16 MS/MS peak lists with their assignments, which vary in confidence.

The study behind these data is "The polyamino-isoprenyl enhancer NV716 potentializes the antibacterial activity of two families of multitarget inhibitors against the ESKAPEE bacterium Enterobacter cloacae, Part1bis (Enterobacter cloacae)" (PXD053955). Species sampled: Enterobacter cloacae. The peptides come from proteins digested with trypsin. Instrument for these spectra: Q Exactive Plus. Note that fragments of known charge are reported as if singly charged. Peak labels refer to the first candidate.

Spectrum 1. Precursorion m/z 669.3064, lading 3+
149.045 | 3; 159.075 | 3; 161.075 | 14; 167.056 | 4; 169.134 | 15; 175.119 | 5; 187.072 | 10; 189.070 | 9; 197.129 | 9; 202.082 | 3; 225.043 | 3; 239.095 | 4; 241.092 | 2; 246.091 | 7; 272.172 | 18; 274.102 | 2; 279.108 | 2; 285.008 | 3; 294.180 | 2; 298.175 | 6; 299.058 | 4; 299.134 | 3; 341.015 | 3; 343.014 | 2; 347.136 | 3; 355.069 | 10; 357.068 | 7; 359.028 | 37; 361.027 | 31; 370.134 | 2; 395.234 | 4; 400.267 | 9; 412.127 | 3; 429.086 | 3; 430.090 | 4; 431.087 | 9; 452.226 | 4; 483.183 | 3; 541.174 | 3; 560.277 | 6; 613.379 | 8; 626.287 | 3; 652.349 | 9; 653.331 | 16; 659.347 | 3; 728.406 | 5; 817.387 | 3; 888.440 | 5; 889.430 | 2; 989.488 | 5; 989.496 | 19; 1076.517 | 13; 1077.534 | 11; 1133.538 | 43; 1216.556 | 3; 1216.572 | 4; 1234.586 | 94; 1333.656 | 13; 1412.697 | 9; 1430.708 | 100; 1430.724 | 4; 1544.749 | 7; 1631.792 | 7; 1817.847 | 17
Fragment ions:
* 159.08 = TG internal
* 161.08 = a2+
* 169.13 = PV-CO internal
* 175.12 = y1+
* 187.07 = GE internal
* 189.07 = b2+
* 197.13 = PV internal
* 202.08 = SN internal
* 246.09 = b3+
* 272.17 = y2+
* 274.10 = GES internal
* 298.18 = PVT internal
* 299.13 = SNP internal
* 400.27 = y3+
* 613.38 = y5+
* 728.41 = y6+
* 888.44 = y7+
* 989.49 = y8+
* 1076.52 = y9+
* 1133.54 = y10+
* 1216.57 = y11-H2O+
* 1234.59 = y11+
* 1333.66 = y12+
* 1412.70 = y13-H2O+
* 1430.71 = y13+
* 1544.75 = y14+
* 1631.79 = y15+
* 1817.85 = y17+
Candidates:
1. GMGESNPVTGSTC[Carbamidomethyl]DNVKPR, 99%

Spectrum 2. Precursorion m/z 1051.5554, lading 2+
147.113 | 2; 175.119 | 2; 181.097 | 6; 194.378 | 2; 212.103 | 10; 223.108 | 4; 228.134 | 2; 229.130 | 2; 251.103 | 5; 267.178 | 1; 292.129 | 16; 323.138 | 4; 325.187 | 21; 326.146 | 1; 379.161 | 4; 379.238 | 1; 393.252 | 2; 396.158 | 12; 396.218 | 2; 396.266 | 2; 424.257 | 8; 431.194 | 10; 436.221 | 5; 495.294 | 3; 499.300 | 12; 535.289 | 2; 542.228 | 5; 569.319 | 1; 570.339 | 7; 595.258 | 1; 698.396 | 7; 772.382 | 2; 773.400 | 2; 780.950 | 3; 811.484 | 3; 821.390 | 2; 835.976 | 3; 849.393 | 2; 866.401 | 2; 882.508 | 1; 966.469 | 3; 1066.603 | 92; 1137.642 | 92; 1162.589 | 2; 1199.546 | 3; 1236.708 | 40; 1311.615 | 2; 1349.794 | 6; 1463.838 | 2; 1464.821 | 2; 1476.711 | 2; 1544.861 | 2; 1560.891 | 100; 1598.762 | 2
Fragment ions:
* 175.12 = y1+
* 212.10 = PN internal
* 223.11 = a2+
* 228.13 = NL internal
* 251.10 = b2+
* 292.13 = YQ internal
* 325.19 = PNL internal
* 379.16 = SYQ internal
* 396.16 = b3-H2O+
* 424.26 = PNLV internal
* 495.29 = PNLVA internal
* 499.30 = y4+
* 542.23 = b4+
* 569.32 = y11++
* 570.34 = y5+
* 698.40 = y6+
* 780.95 = y15++
* 811.48 = y7+
* 835.98 = y16-H2O++
* 866.40 = b7+
* 1066.60 = y10+
* 1137.64 = y11+
* 1236.71 = y12+
* 1349.79 = y13+
* 1463.84 = y14+
* 1560.89 = y15+
Candidates:
1. YSYQPNLVAPSAIQAPINR, 99%

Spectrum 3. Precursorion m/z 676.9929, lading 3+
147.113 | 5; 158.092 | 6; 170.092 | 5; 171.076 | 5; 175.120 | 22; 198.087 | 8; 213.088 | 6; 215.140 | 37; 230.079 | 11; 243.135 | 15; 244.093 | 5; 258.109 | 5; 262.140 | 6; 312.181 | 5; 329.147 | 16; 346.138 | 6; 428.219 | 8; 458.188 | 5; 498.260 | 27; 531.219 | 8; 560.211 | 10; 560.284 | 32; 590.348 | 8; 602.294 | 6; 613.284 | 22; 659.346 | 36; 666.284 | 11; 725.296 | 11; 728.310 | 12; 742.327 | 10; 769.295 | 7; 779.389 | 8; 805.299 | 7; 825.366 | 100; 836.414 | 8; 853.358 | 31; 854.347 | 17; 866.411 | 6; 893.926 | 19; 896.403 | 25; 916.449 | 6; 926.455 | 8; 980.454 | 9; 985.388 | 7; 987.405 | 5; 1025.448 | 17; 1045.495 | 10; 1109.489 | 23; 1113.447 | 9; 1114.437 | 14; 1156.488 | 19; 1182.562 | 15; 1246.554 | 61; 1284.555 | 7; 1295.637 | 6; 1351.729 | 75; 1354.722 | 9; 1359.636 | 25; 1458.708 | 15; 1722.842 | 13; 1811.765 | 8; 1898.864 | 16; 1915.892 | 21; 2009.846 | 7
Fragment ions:
* 158.09 = y1-NH3+
* 175.12 = y1+
* 215.14 = a2+
* 243.14 = b2+
* 329.15 = DNV internal
* 428.22 = DNVV internal
* 458.19 = EDNV internal
* 602.29 = y5-CH4SO+
* 666.28 = y5+
* 779.39 = y13++
* 836.41 = y14++
* 866.41 = y7+
* 893.93 = y15++
* 916.45 = y8-CH4SO+
* 980.45 = y8+
* 1045.50 = y9-CH4SO+
* 1109.49 = y9+
* 1182.56 = y10-CH4SO+
* 1246.55 = y10+
* 1295.64 = y11-CH4SO+
* 1359.64 = y11+
* 1458.71 = y12+
* 1722.84 = y15-CH4SO+
* 1898.86 = y16-NH3+
* 1915.89 = y16+
Candidates:
1. IEDNVVIHENSIENM[Oxidation]TR, 99%

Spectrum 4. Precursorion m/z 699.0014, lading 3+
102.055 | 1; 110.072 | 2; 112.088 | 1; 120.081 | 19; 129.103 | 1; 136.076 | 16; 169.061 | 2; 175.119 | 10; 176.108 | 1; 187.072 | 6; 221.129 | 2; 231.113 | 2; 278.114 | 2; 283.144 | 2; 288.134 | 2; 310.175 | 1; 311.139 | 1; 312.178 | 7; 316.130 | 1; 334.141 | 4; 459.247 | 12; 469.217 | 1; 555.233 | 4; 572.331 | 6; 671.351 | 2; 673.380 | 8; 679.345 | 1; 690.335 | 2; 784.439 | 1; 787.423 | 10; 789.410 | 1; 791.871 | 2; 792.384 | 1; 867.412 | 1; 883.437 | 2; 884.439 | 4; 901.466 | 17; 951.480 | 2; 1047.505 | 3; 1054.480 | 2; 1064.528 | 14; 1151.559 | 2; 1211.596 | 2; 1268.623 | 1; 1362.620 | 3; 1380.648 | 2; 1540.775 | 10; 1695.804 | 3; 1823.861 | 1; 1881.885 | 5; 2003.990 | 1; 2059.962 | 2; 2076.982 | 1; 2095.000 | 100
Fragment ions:
* 102.06 = imm. E
* 112.09 = imm. R-NH3
* 136.08 = imm. Y
* 175.12 = y1+
* 555.23 = y4+
* 671.35 = b7+
* 784.44 = b8+
* 791.87 = y13++
* 1054.48 = y8+
* 1540.78 = b14+
* 1695.80 = y14+
* 1881.89 = y16+
* 2095.00 = precursor+
Candidates:
1. GRGEISAIQEVERDYGC[Carbamidomethyl]R, 90%

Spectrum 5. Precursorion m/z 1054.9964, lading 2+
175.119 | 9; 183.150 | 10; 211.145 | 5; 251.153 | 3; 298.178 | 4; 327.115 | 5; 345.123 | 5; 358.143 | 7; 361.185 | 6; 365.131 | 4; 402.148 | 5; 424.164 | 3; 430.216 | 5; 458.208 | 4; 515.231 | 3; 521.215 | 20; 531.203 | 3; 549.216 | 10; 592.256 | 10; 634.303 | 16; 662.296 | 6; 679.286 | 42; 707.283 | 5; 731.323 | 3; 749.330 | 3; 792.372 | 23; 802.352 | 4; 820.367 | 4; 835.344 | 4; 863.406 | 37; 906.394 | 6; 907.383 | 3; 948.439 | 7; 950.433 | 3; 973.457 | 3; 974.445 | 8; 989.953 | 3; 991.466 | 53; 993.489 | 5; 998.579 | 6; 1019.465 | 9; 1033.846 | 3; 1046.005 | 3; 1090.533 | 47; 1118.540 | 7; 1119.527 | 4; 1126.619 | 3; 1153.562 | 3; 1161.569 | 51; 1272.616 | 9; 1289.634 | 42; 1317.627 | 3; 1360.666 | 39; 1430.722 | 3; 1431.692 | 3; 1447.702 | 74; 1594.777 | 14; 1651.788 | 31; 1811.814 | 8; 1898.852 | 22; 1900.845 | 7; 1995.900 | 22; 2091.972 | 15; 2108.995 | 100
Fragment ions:
* 175.12 = y1+
* 183.15 = a2+
* 211.15 = b2+
* 298.18 = b3+
* 327.12 = PSC[Carbamidomethyl]-H2O internal
* 345.12 = PSC[Carbamidomethyl] internal
* 361.19 = y3+
* 365.13 = C[Carbamidomethyl]GF internal
* 402.15 = PSC[Carbamidomethyl]G internal
* 430.22 = a4+
* 458.21 = b4+
* 515.23 = b5+
* 521.22 = y4+
* 549.22 = PSC[Carbamidomethyl]GF internal
* 592.26 = y5+
* 634.30 = a6+
* 662.30 = b6+
* 679.29 = y6+
* 731.32 = b7-H2O+
* 749.33 = b7+
* 792.37 = y7+
* 802.35 = b8-H2O+
* 820.37 = b8+
* 863.41 = y8+
* 948.44 = b9+
* 973.46 = y9-H2O+
* 974.45 = y9-NH3+
* 989.95 = y19-NH3++
* 991.47 = y9+
* 1019.47 = b10+
* 1046.01 = precursor-H2O++
* 1090.53 = y10+
* 1118.54 = b11+
* 1161.57 = y11+
* 1272.62 = y12-NH3+
* 1289.63 = y12+
* 1317.63 = b13+
* 1360.67 = y13+
* 1430.72 = b14+
* 1447.70 = y14+
* 1594.78 = y15+
* 1651.79 = y16+
* 1811.81 = y17+
* 1898.85 = y18+
* 1995.90 = y19+
* 2109.00 = precursor+
Candidates:
1. LPSC[Carbamidomethyl]GFSAQAVQALSAC[Carbamidomethyl]GER, 99%

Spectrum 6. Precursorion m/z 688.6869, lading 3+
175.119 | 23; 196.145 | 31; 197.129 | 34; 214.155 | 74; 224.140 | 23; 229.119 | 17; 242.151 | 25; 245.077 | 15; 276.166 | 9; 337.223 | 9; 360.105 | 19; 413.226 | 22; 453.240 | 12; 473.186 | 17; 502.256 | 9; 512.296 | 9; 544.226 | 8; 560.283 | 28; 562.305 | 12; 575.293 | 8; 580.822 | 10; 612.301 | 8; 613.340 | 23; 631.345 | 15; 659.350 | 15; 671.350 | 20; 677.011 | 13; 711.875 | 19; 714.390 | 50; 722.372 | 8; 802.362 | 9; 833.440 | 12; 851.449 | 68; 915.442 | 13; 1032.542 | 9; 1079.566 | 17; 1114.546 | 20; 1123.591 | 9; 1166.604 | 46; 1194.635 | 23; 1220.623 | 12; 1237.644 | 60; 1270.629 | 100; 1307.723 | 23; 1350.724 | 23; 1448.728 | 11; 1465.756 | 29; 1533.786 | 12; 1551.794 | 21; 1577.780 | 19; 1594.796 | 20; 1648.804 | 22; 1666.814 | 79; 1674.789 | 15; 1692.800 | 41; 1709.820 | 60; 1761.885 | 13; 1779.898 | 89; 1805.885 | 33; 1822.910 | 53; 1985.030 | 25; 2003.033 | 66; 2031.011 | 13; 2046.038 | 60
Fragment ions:
* 175.12 = y1+
* 214.16 = a3+
* 224.14 = b3-H2O+
* 242.15 = b3+
* 337.22 = b4-H2O+
* 562.31 = b10++
* 1123.59 = b10+
* 1577.78 = y12-NH3+
* 1594.80 = y12+
* 1692.80 = y13-NH3+
* 1709.82 = y13+
* 1805.89 = y14-NH3+
* 1822.91 = y14+
Candidates:
1. LAGLDWRVPDYSTVC[Carbamidomethyl]RR, 90%

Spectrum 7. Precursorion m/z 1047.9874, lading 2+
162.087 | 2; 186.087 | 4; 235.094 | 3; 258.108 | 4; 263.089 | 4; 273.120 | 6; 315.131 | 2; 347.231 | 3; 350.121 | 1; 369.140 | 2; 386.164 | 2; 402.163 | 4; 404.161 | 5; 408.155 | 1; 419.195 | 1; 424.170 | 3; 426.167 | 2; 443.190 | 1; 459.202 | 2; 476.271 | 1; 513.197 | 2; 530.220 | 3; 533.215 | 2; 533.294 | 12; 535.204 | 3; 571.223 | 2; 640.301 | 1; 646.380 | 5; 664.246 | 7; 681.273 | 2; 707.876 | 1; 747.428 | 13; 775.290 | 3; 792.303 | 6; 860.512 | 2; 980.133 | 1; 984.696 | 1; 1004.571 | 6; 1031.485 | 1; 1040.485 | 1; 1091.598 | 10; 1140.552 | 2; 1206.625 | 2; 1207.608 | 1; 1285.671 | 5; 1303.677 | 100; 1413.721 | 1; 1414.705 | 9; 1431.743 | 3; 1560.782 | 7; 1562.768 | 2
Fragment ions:
* 186.09 = GQ internal
* 235.09 = a2+
* 258.11 = QE internal
* 263.09 = b2+
* 273.12 = SGQ internal
* 315.13 = GQE internal
* 347.23 = y3+
* 350.12 = b3+
* 402.16 = SGQE internal
* 404.16 = MSGQ internal
* 443.19 = GQEQ internal
* 476.27 = y4+
* 533.29 = y5+
* 535.20 = b5+
* 646.38 = y6+
* 664.25 = b6+
* 747.43 = y7+
* 792.30 = b7+
* 860.51 = y8+
* 1004.57 = y10+
* 1091.60 = y11+
* 1206.63 = y12+
* 1285.67 = y13-H2O+
* 1303.68 = y13+
* 1413.72 = y14-H2O+
* 1414.71 = y14-NH3+
* 1431.74 = y14+
* 1560.78 = y15+
Candidates:
1. MMSGQEQPDSGSITLGETVK, 99%

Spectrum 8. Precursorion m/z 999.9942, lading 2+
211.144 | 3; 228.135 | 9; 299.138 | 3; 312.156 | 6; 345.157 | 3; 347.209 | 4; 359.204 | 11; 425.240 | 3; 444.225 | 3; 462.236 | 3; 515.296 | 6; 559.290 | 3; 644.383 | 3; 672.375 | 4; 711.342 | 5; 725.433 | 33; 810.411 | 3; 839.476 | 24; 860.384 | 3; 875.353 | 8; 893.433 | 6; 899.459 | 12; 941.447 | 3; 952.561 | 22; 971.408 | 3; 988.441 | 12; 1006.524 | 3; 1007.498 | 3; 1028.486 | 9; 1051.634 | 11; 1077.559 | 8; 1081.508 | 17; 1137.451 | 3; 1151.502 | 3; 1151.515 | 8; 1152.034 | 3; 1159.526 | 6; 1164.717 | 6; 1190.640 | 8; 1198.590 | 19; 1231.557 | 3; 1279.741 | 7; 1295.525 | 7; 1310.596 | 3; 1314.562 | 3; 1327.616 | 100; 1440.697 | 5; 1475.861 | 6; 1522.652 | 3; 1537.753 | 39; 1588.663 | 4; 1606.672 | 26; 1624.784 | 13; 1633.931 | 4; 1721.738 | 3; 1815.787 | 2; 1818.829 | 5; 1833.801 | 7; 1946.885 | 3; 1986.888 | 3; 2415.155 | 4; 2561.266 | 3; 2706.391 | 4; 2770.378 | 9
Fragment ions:
* 228.14 = b3+
* 444.23 = b5-H2O+
* 462.24 = b5+
* 559.29 = b6+
* 672.38 = b7+
* 711.34 = y7+
* 810.41 = y8+
* 941.45 = y9+
* 1028.49 = y10+
* 1159.53 = y11+
* 1310.60 = y13-NH3+
* 1327.62 = y13+
* 1440.70 = y14+
* 1537.75 = y15+
* 1624.78 = y16+
Candidates:
1. VAGFSPIPAMSMVSYASGAR, 99%

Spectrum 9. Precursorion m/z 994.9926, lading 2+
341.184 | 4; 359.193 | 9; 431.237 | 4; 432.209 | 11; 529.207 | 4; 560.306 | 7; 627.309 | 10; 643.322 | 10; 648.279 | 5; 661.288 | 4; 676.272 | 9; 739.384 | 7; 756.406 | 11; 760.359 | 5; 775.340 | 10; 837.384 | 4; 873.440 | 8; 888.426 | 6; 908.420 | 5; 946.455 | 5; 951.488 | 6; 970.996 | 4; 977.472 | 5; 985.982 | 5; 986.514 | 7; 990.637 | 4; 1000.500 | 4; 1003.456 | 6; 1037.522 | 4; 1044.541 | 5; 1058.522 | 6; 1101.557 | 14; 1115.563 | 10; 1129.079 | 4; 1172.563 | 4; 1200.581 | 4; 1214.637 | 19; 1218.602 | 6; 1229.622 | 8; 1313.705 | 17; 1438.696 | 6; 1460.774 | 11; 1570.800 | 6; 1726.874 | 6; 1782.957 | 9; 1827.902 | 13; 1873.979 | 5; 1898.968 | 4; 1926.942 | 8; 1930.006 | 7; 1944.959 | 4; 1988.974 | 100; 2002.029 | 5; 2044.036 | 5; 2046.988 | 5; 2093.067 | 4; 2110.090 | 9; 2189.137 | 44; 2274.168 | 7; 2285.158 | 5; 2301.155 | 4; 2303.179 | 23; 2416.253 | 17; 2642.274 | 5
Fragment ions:
* 431.24 = y4+
* 529.21 = b4+
* 648.28 = a5+
* 661.29 = y6+
* 676.27 = b5+
* 760.36 = y7+
* 775.34 = b6+
* 873.44 = y8+
* 888.43 = b7+
* 985.98 = precursor-H2O++
* 1003.46 = b8+
* 1101.56 = y10+
* 1214.64 = y11+
* 1229.62 = b10+
* 1313.71 = y12+
* 1460.77 = y13+
* 1726.87 = y15+
* 1988.97 = precursor+
Candidates:
1. FDEHFVLDILVDDGQAR, 99%

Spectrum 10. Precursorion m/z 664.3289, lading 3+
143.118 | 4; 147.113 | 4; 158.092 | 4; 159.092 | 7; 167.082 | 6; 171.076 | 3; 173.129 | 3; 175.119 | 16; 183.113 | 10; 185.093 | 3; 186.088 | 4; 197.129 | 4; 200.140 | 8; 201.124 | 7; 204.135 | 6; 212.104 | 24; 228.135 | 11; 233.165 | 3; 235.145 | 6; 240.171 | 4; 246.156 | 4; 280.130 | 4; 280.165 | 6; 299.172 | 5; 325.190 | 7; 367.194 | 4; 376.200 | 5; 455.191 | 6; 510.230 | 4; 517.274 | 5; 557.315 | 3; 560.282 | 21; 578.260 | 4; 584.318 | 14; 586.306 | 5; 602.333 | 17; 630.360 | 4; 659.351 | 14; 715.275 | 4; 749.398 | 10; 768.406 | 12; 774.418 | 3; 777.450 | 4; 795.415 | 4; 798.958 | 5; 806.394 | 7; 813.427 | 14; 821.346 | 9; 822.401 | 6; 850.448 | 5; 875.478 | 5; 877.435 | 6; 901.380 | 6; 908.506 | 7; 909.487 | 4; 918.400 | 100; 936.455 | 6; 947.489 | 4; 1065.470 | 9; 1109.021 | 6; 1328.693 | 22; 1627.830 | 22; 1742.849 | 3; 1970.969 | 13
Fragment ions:
* 147.11 = y1+
* 200.14 = a2+
* 204.14 = y2+
* 228.14 = b2+
* 325.19 = PNL internal
* 455.19 = PNEN internal
* 578.26 = y5+
* 584.32 = b5-H2O+
* 602.33 = b5+
* 715.28 = PNENME internal
* 795.42 = b7-H2O+
* 813.43 = b7+
* 821.35 = y7+
* 901.38 = y8-NH3+
* 908.51 = b8-H2O+
* 909.49 = b8-NH3+
* 918.40 = y8+
* 1065.47 = y9+
Candidates:
1. QVIFNPNLFPNENMEGK, 99%

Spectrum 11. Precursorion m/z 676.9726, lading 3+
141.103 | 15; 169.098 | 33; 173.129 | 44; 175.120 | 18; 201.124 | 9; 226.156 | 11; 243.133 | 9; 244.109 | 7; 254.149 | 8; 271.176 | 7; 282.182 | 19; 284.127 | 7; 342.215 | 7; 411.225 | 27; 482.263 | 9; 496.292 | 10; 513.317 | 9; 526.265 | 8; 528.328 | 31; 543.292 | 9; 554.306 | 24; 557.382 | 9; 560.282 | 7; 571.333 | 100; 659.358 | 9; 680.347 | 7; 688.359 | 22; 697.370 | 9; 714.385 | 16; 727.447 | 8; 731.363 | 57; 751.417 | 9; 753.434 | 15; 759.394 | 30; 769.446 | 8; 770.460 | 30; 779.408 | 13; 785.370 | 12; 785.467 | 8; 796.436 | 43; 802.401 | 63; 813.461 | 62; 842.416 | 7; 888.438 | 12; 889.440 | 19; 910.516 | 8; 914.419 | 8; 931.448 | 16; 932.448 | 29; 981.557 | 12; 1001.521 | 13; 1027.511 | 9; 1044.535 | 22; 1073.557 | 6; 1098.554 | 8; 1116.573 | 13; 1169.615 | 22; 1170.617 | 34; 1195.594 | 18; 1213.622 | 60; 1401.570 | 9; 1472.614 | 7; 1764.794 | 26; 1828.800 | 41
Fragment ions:
* 173.13 = a2+
* 201.12 = b2+
* 1401.57 = y11+
* 1472.61 = y12+
* 1764.79 = y15-CH4SO+
* 1828.80 = y15+
Candidates:
1. TVGWIAHWNEM[Oxidation]HSEGMK, 30%
2. TVGWIAHWNEMHSEGM[Oxidation]K, 30%
3. something else, 40%
The peaks do not settle the modification site.

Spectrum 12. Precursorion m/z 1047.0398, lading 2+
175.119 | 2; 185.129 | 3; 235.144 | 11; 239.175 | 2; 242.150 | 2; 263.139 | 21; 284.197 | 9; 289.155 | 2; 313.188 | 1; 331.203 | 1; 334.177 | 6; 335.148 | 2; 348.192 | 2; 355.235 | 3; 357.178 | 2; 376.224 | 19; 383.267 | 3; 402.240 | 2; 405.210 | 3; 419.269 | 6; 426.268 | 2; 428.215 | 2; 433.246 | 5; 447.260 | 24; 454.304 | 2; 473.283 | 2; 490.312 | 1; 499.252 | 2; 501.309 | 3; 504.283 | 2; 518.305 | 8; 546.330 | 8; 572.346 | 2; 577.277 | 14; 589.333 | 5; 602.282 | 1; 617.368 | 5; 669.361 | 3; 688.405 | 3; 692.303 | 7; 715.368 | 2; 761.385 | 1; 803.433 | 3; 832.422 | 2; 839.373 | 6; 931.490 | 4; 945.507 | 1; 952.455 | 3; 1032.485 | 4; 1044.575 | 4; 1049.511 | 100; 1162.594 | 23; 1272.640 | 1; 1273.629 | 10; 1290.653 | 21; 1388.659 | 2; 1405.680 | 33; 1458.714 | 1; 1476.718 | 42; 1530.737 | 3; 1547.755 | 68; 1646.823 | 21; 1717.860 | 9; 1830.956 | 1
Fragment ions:
* 175.12 = y1+
* 185.13 = LA internal
* 235.14 = a2+
* 242.15 = QL internal
* 263.14 = b2+
* 284.20 = VLA internal
* 313.19 = AVAA internal
* 335.15 = y2+
* 355.24 = LAVA internal
* 357.18 = DQL internal
* 376.22 = b3+
* 383.27 = VLAV internal
* 419.27 = a4+
* 428.22 = ADQL internal
* 447.26 = b4+
* 546.33 = b5+
* 577.28 = y4+
* 602.28 = PLFDE internal
* 617.37 = b6+
* 688.41 = b7+
* 692.30 = y5+
* 715.37 = PLFDEL internal
* 803.43 = b8+
* 839.37 = y6+
* 931.49 = b9+
* 952.46 = y7+
* 1032.49 = y8-NH3+
* 1044.58 = b10+
* 1049.51 = y8+
* 1162.59 = y9+
* 1272.64 = y10-H2O+
* 1273.63 = y10-NH3+
* 1290.65 = y10+
* 1388.66 = y11-NH3+
* 1405.68 = y11+
* 1458.71 = y12-H2O+
* 1476.72 = y12+
* 1530.74 = y13-NH3+
* 1547.76 = y13+
* 1646.82 = y14+
* 1717.86 = y15+
* 1830.96 = y16+
Candidates:
1. YVLAVAADQLPLFDELC[Carbamidomethyl]R, 99%

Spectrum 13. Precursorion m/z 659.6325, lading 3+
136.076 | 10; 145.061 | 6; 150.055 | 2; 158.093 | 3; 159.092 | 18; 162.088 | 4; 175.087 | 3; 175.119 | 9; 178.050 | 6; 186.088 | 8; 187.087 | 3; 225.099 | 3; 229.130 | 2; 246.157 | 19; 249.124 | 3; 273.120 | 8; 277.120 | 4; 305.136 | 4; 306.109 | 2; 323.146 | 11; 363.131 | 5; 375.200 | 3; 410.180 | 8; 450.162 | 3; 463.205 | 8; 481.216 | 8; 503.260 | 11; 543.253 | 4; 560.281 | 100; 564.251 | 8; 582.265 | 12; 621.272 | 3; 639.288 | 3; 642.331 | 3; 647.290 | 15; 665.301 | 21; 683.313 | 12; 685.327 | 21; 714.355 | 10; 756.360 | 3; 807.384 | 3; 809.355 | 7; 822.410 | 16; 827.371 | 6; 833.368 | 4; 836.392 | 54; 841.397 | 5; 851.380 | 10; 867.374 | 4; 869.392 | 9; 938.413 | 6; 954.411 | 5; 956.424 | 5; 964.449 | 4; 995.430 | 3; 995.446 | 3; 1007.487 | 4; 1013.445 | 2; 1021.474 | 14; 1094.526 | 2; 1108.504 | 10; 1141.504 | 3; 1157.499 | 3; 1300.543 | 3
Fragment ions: nothing assigned
Candidates: no confident match

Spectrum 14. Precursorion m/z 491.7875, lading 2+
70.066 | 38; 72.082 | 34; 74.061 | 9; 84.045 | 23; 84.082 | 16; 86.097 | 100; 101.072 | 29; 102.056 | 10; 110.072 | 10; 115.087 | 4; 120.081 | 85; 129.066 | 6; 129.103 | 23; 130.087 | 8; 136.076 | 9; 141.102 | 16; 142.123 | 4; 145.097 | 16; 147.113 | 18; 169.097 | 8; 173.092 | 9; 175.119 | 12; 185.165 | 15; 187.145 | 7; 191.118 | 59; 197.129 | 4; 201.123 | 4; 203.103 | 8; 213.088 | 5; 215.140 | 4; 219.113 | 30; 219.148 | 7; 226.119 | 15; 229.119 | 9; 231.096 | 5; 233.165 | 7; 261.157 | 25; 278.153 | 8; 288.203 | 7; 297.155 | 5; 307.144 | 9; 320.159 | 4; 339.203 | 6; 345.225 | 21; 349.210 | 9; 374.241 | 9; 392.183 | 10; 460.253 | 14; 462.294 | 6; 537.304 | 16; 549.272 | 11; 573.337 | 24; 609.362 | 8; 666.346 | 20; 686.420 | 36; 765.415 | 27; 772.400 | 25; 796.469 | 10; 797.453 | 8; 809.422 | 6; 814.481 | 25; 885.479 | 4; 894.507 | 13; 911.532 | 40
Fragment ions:
* 70.07 = imm. P
* 84.05 = imm. Q-NH3
* 86.10 = imm. L/I
* 101.07 = imm. Q
* 141.10 = a2+
* 169.10 = b2+
* 175.12 = y1+
* 288.20 = y2+
* 297.16 = b3+
* 339.20 = PQL internal
* 345.23 = y3+
* 460.25 = y4+
* 573.34 = y5+
* 686.42 = y6+
* 796.47 = y7-H2O+
* 797.45 = y7-NH3+
* 814.48 = y7+
* 894.51 = y8-NH3+
* 911.53 = y8+
Candidates:
1. APQLIDGIR, 45%
2. APQLIDGLR, 45%
3. APQLIDAVR, 5%

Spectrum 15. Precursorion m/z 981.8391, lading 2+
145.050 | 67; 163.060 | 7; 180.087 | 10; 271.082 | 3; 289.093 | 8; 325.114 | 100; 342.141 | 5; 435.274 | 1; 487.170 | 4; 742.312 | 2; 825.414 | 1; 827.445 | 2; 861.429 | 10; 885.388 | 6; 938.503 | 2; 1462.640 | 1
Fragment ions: nothing assigned
Candidates: no reliable match

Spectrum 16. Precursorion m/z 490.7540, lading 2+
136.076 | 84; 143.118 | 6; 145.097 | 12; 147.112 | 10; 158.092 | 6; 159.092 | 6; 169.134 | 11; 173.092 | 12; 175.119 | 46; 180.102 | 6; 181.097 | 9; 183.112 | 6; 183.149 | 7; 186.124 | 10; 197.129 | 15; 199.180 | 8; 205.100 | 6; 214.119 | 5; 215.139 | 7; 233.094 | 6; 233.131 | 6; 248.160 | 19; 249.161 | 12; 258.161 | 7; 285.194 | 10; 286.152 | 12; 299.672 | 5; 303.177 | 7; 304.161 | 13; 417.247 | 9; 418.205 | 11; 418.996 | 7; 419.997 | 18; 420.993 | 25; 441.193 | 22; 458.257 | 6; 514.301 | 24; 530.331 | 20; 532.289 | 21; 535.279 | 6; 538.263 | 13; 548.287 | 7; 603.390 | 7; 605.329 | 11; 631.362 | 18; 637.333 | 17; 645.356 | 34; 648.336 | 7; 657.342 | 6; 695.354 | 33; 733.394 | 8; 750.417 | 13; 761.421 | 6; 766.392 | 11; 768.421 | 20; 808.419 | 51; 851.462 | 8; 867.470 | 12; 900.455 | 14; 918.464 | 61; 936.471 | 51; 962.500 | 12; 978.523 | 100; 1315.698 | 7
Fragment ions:
* 136.08 = imm. Y
* 145.10 = a2+
* 158.09 = y1-NH3+
* 173.09 = b2+
* 175.12 = y1+
* 286.15 = y2-H2O+
* 304.16 = y2+
* 417.25 = y3+
* 530.33 = y4+
* 645.36 = y5+
* 808.42 = y6+
Candidates:
1. ATYDLIER, 45%
2. ATYDLLER, 45%
Leucine and isoleucine cannot be told apart here.